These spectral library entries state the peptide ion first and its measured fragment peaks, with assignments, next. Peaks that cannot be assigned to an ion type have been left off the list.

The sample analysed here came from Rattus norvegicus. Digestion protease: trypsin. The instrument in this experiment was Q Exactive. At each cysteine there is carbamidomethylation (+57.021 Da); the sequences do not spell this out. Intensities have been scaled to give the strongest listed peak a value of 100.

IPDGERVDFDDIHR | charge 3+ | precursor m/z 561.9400
MZ 120.081 INT 29 <Imm-F>,
MZ 175.118 INT 90 <y1>,
MZ 312.180 INT 16 <y2>,
MZ 425.260 INT 62 <y3>,
MZ 540.290 INT 37 <y4>,
MZ 679.829 INT 100 <y11^2+>,
MZ 737.336 INT 99 <y12^2+>,
MZ 785.859 INT 91 <y13^2+>,
MZ 802.374 INT 33 <y6>
ID confidence: 99%

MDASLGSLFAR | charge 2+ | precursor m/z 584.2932
MZ 120.080 INT 100 <Imm-F>,
MZ 158.092 INT 9 <y1-NH3>,
MZ 173.128 INT 10 <int. SL-CO>,
MZ 175.118 INT 36 <y1>,
MZ 183.111 INT 8 <int. SL-H2O>,
MZ 201.122 INT 20 <int. SL>,
MZ 219.078 INT 12 <a2>,
MZ 233.163 INT 38 <int. LF-CO>,
MZ 247.075 INT 31 <b2>,
MZ 261.160 INT 13 <int. LF>,
MZ 318.113 INT 10 <b3>,
MZ 376.191 INT 9 <y3-NH3>,
MZ 650.354 INT 48 <y6>,
MZ 763.449 INT 18 <y7>,
MZ 850.472 INT 19 <y8>,
MZ 921.505 INT 16 <y9>,
MZ 1036.535 INT 8 <y10>
ID confidence: 99%